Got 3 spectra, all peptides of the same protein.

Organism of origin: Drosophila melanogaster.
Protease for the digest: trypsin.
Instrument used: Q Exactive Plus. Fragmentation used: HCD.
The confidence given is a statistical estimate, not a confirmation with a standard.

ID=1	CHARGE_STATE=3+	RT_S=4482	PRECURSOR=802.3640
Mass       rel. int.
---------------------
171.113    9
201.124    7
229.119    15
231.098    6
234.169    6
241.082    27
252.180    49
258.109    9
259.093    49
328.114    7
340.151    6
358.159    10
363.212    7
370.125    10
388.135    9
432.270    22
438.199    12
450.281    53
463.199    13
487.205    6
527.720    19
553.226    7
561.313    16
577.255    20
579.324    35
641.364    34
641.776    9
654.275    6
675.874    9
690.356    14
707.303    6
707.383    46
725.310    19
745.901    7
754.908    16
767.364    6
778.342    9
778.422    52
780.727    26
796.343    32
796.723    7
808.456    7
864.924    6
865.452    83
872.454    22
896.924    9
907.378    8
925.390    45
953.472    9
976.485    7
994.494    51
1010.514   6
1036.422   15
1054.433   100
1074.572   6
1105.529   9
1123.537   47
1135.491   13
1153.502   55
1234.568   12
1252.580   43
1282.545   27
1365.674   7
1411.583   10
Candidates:
1) TPPQDDAAEEVEEESAQEPTPK[+8.0142] (0.95)
Assignments:
171.113 → a(2)
201.124 → EV-CO internal
229.119 → EV internal
231.098 → EE-CO internal
234.169 → y(2)-H2O
241.082 → EE-H2O internal
252.180 → y(2)
258.109 → QE internal
259.093 → EE internal
340.151 → EEV-H2O internal
358.159 → EEV internal
370.125 → EEE-H2O internal
388.135 → EEE internal
432.270 → y(4)-H2O
438.199 → PPQD internal
450.281 → y(4)
487.205 → EEVE internal
553.226 → PPQDD internal
561.313 → y(5)-H2O
579.324 → y(5)
654.275 → b(6)
690.356 → y(6)-NH3
707.303 → b(7)-H2O
707.383 → y(6)
725.310 → b(7)
778.342 → b(8)-H2O
778.422 → y(7)
796.343 → b(8)
865.452 → y(8)
907.378 → b(9)-H2O
925.390 → b(9)
976.485 → y(9)-H2O
994.494 → y(9)
1036.422 → b(10)-H2O
1054.433 → b(10)
1105.529 → y(10)-H2O
1123.537 → y(10)
1135.491 → b(11)-H2O
1153.502 → b(11)
1234.568 → y(11)-H2O
1252.580 → y(11)
1282.545 → b(12)
1411.583 → b(13)

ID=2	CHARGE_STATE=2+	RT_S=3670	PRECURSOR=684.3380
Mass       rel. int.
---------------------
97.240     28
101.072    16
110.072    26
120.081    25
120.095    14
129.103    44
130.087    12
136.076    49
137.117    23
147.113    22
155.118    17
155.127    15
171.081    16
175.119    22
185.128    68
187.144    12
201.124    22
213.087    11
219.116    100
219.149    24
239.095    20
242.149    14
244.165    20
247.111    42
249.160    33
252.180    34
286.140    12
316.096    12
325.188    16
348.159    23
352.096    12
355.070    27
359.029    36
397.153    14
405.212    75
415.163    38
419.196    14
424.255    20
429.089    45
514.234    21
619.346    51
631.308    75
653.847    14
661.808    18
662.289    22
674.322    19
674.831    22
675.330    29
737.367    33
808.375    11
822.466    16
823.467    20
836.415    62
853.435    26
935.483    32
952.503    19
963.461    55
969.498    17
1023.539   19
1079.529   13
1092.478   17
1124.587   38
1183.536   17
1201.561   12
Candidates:
1) C[+125.0477]SVVGR[+10.0083]PEYGR[+10.0083] (0.99)
Assignments:
136.076 → immonium Y
185.128 → y(1)
242.149 → y(2)
316.096 → b(2)
397.153 → b(3)-H2O
405.212 → y(3)
415.163 → b(3)
514.234 → b(4)
631.308 → y(5)
675.330 → precursor-H2O++
737.367 → b(6)
963.461 → b(8)
1183.536 → b(10)

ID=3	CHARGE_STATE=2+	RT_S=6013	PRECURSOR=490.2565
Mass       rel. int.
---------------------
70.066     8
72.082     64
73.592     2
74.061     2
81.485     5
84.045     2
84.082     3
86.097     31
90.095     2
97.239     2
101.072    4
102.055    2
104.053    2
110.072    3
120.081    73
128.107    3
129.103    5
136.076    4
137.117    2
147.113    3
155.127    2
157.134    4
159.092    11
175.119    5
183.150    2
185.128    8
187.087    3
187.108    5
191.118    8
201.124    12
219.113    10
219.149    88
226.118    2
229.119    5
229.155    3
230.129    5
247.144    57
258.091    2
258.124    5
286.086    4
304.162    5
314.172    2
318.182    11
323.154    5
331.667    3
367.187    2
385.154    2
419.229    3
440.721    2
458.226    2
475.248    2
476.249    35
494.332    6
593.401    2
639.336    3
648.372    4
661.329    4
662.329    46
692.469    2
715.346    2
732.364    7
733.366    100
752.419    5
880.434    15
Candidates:
1) VFAWGSFR[+10.0083] (0.99)
Assignments:
72.082 → immonium V
120.081 → immonium F
159.092 → immonium W
185.128 → y(1)
191.118 → FA-CO internal
219.113 → FA internal
219.149 → a(2)
230.129 → AW-CO internal
247.144 → b(2)
258.124 → AW internal
318.182 → b(3)
323.154 → y(5)-NH3++
331.667 → y(5)++
367.187 → y(6)++
419.229 → y(3)
440.721 → y(7)++
476.249 → y(4)
662.329 → y(5)
733.366 → y(6)
880.434 → y(7)

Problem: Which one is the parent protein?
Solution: Regulator of chromosome condensation (Rcc1, P25171).

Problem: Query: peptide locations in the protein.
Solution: VFAWGSFR (147-154), CSVVGRPEYGR (314-324), TPPQDDAAEEVEEESAQEPTPK (512-533).

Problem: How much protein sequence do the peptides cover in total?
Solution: Residues covered: 41; residues in the protein: 547; coverage: 7%.